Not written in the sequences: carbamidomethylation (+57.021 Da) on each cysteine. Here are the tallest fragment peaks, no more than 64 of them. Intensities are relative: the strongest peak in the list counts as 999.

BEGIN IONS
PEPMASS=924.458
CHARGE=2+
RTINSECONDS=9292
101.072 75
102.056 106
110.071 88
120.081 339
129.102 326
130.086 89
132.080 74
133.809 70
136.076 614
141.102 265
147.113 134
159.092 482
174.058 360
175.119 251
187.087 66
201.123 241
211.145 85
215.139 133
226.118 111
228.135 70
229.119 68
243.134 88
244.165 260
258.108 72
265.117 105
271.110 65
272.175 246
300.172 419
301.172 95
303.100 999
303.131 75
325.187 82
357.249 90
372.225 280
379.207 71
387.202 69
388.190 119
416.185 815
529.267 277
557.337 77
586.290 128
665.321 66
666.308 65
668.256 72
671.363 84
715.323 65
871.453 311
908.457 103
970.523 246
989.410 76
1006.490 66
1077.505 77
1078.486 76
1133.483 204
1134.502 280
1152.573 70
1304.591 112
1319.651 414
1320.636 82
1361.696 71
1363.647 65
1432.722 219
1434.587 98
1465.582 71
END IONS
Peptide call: [Acetyl]-MELLGEYVGQEGKPQK
Estimated confidence: 0.90
Formula: C81H130N20O27S | Explained intensity: 53% | Backbone bonds with an ion: 11 of 15 | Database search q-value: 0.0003 | From protein: EKC/KEOPS complex subunit GON7 (GON7, Q9BXV9) | Residues: 1-16 | Order not fixed by the main ion series: G9-E11, G12-K13, P14-Q15
Marked peaks:
* 101.072 = imm(Q)
* 102.056 = imm(E)
* 129.102 = y1-18
* 130.086 = y1-17
* 136.076 = imm(Y)
* 147.113 = y1
* 174.058 = b1
* 215.139 = internal-EL-28
* 226.118 = internal-PQ
* 243.134 = internal-EL
* 258.108 = internal-QE
* 303.100 = b2
* 372.225 = y3
* 388.190 = a3
* 416.185 = b3
* 529.267 = b4
* 557.337 = y5
* 586.290 = b5
* 715.323 = b6
* 871.453 = y8
* 970.523 = y9
* 1319.651 = y12
* 1432.722 = y13

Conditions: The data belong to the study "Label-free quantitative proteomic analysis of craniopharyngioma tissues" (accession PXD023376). Origin (species): Homo sapiens. The digestion used trypsin. Measured on Q Exactive Plus (HCD).